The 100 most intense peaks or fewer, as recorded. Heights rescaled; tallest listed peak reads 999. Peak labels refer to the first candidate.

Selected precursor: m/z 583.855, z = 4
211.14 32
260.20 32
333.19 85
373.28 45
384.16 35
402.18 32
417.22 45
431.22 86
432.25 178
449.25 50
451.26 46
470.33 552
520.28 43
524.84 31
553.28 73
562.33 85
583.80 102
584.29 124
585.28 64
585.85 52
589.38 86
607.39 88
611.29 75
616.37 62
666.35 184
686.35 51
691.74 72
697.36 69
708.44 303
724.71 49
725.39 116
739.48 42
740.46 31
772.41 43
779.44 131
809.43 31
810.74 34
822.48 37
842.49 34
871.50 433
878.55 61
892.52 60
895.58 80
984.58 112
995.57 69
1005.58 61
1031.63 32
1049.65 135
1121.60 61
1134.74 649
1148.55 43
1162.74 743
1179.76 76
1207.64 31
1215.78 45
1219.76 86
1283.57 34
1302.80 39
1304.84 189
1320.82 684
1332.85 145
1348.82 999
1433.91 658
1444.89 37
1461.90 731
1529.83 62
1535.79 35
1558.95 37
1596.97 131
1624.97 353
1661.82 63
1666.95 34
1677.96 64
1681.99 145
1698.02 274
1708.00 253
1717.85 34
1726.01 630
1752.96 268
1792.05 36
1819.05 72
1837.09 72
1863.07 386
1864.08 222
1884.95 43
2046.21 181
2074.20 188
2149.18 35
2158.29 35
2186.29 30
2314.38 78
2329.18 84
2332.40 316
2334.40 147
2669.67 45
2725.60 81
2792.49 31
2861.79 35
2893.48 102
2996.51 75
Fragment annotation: y2 = 260.20 | y3 = 373.28 | y4 = 470.33 | y5 = 607.39 | y6 = 708.44 | y7 = 871.50 | y8 = 984.58 | b7 = 739.48 | b8 = 895.58 | b10 = 1049.65 | b11 = 1162.74 | b12 = 1348.82 | b13 = 1461.90 | b14 = 1624.97 | b15 = 1726.01 | b16 = 1863.07 | b18+++ = 691.74 | b19 = 2186.29 | b8-NH3 = 878.55 | b15-H2O = 1708.00 | a11 = 1134.74 | a12 = 1320.82 | a13 = 1433.91 | a14 = 1596.97 | a15 = 1698.02 | a19 = 2158.29 | precursor = 2332.40 | PL internal = 211.14 | YTH-H2O internal = 384.16 | YTH internal = 402.18 | THPL internal = 449.25 | b16 isotope = 1864.08
Sequences that fit:
#1 VRVLSIARPGLWLYTHPLIK: 99%
Mods: none
Theoretical neutral mass: 2331.3943 Da
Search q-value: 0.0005
Species: Mus musculus

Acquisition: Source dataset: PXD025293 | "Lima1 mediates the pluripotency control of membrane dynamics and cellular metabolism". The specimen is from Mus musculus. Conditions of this sample: treatment: proximity-dependent biotinylation of Lima1 interactors; extract: anti-biotin antibody enrichment of biotinylated peptides. Proteolysis was carried out with trypsin. Instrument used: timsTOF Pro. Multiply charged fragments may be listed at their singly charged m/z, since the data were charge-deconvoluted.